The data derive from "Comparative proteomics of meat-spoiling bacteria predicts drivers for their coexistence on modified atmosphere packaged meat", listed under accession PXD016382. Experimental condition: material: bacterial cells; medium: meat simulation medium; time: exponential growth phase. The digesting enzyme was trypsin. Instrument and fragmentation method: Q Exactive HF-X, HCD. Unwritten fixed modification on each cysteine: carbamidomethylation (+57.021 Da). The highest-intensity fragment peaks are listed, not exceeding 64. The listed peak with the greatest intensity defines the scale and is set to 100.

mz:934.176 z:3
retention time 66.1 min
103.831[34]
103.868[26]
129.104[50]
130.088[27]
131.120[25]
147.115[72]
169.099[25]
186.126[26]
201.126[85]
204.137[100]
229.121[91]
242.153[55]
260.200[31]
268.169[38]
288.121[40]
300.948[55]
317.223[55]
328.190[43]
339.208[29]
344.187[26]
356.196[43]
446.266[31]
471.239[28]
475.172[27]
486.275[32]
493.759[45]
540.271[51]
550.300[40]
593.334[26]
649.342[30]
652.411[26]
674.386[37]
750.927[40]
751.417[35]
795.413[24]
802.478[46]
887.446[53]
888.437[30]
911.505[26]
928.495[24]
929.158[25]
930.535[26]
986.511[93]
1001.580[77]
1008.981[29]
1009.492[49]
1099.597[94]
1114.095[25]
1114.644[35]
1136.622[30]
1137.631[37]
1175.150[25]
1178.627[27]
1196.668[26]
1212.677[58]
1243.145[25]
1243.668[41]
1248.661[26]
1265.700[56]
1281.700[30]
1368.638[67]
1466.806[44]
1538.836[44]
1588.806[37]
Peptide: MREDILEVLISEEEIAQKVEELGK [confident]
Calculated monoisotopic mass: 2799.4576 Da; Explained intensity: 42%; From protein: Hypoxanthine phosphoribosyltransferase (hpt, A0A1D2L0M0); Position in protein: 1-24; Precursor neutral mass: 2799.506 Da
Peak labels:
103.831[34] = unknown
103.868[26] = unknown
129.104[50] = y1-H2O
130.088[27] = y1-NH3
131.120[25] = unknown
147.115[72] = y1
169.099[25] = unknown
186.126[26] = y2-H2O
201.126[85] = unknown
204.137[100] = y2
229.121[91] = unknown
242.153[55] = unknown
260.200[31] = unknown
268.169[38] = unknown
288.121[40] = unknown
300.948[55] = unknown
317.223[55] = y3
328.190[43] = unknown
339.208[29] = unknown
344.187[26] = unknown
356.196[43] = unknown
446.266[31] = y4
471.239[28] = unknown
475.172[27] = SEEE internal
486.275[32] = unknown
493.759[45] = b8 2+
540.271[51] = unknown
550.300[40] = b9 2+
593.334[26] = unknown
649.342[30] = unknown
652.411[26] = unknown
674.386[37] = y6
750.927[40] = unknown
751.417[35] = unknown
795.413[24] = unknown
802.478[46] = y7
887.446[53] = b7
888.437[30] = unknown
911.505[26] = unknown
928.495[24] = p-NH3 3+
929.158[25] = unknown
930.535[26] = y8
986.511[93] = b8
1001.580[77] = y9
1008.981[29] = unknown
1009.492[49] = unknown
1099.597[94] = b9
1114.095[25] = unknown
1114.644[35] = y10
1136.622[30] = unknown
1137.631[37] = unknown
1175.150[25] = unknown
1178.627[27] = unknown
1196.668[26] = unknown
1212.677[58] = b10
1243.145[25] = unknown
1243.668[41] = unknown
1248.661[26] = y22-NH3 2+
1265.700[56] = unknown
1281.700[30] = b11-H2O
1368.638[67] = unknown
1466.806[44] = unknown
1538.836[44] = unknown
1588.806[37] = y14